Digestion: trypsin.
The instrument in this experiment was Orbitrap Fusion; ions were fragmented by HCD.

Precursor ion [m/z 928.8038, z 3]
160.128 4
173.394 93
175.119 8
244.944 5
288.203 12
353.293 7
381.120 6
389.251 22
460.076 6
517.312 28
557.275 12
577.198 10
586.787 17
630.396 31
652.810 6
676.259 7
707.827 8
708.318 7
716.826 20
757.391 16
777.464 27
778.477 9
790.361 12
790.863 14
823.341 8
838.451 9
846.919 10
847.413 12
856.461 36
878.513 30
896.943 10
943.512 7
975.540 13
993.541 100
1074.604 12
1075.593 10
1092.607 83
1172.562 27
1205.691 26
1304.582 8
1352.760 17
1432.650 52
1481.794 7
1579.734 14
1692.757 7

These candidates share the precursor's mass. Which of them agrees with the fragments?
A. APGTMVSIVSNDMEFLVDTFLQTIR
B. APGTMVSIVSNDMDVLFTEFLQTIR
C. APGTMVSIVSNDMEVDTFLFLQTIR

APGTMVSIVSNDMEFLVDTFLQTIR, labeled A.

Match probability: 95%
Fragment assignments: 175.119 is y1, 288.203 is y2, 389.251 is y3, 517.312 is y4, 557.275 is b6, 630.396 is y5, 757.391 is b8, 777.464 is y6, 838.451 is b9-H2O, 856.461 is b9, 878.513 is y7, 975.540 is y8-H2O, 993.541 is y8, 1074.604 is y9-H2O, 1075.593 is y9-NH3, 1092.607 is y9, 1172.562 is b12, 1205.691 is y10, 1352.760 is y11, 1432.650 is b14, 1481.794 is y12, 1579.734 is b15